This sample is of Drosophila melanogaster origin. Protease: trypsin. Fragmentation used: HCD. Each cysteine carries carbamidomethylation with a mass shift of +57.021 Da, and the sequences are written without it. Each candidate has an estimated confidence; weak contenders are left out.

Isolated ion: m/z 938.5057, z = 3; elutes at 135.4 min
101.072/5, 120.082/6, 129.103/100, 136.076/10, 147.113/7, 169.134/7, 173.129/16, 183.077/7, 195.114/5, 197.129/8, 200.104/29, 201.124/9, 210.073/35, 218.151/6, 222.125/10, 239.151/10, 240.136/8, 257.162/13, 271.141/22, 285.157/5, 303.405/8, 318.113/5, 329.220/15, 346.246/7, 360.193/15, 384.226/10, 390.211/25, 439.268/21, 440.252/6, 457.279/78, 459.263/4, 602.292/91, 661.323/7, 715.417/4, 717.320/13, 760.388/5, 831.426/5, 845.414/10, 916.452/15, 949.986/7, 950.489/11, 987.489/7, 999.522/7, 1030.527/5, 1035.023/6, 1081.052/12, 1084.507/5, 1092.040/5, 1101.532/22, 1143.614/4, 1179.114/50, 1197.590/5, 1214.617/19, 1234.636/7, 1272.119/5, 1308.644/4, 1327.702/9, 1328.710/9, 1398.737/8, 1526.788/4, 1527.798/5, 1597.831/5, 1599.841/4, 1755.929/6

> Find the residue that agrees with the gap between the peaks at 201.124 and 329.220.
Measured gap 128.096 versus residue mass 128.095: a match to lysine (K).

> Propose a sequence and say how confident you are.
TVKQPVYVSDVAQAIINAAKDPDSAGR (prob. 99%)

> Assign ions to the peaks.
{"y(4)": 390.211, "y(6)": 602.292, "y(7)": 717.320, "y(8)": 845.414, "y(9)": 916.452, "y(10)": 987.489, "y(11)": 1101.532, "y(12)": 1214.617, "y(13)": 1327.702, "y(14)": 1398.737, "y(15)": 1526.788, "y(16)": 1597.831, "y(19)++": 949.986, "y(20)++": 999.522, "y(21)++": 1081.052, "y(23)++": 1179.114, "b(2)": 201.124, "b(3)": 329.220, "b(4)": 457.279, "y(11)-NH3": 1084.507, "y(12)-NH3": 1197.590, "y(24)-NH3++": 1234.636, "b(4)-H2O": 439.268, "b(4)-NH3": 440.252, "a(2)": 173.129, "int(PV-CO)": 169.134, "int(PV)": 197.129, "int(AQ)": 200.104, "int(KQ)": 257.162, "int(AQA)": 271.141, "int(PVY)": 360.193, "int(AQAI)": 384.226, "int(PVYV)": 459.263, "int(PVYVSD)": 661.323, "Imm-Q": 101.072, "Imm-Y": 136.076, "y(19)++ iso1": 950.489, "y(13) iso1": 1328.710, "y(15) iso1": 1527.798}

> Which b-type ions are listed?
b2, b3 and b4.